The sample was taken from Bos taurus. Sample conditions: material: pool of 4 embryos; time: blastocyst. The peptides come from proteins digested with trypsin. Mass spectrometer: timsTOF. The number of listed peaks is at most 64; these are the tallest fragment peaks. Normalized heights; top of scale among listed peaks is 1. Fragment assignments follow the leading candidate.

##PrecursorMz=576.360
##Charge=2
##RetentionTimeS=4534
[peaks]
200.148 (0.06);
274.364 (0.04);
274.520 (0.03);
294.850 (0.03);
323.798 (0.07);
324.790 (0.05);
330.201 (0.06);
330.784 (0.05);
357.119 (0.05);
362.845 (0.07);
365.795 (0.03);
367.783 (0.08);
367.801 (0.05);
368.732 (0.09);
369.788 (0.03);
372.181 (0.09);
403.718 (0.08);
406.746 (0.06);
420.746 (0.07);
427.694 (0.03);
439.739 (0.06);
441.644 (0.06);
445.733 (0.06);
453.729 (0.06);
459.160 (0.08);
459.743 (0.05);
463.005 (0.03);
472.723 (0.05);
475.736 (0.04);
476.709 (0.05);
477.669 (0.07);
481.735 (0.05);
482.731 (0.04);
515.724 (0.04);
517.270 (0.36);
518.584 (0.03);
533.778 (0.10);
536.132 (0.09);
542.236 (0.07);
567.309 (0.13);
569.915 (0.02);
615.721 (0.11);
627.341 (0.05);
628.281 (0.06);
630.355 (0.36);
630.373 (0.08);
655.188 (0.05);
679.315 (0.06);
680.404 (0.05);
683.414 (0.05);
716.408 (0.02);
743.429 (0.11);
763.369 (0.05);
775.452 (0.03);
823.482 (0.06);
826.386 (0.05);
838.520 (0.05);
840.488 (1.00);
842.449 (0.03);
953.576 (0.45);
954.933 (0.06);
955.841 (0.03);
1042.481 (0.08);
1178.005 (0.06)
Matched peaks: 517.27 -> y5; 630.36 -> y6 +L; 743.43 -> y7 +L; 840.49 -> y8 +P; 420.75 -> y8^2; 953.58 -> y9 +L; 372.18 -> y3-NH3; 567.31 -> internal-PLLGAD
Ranked matches:
1) VVLPLLGADVR (confidence 99%)
Modified residues: none
Molecular formula: C53H94N14O14
Theoretical neutral mass: 1150.7074 Da
Intensity explained: 46%
Bond coverage: 5 of 10
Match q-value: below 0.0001
From protein: Desmoglein 2 (DSG2, A0AAA9RYG1)
Protein positions: 816-826
Precursor neutral mass: 1150.705 Da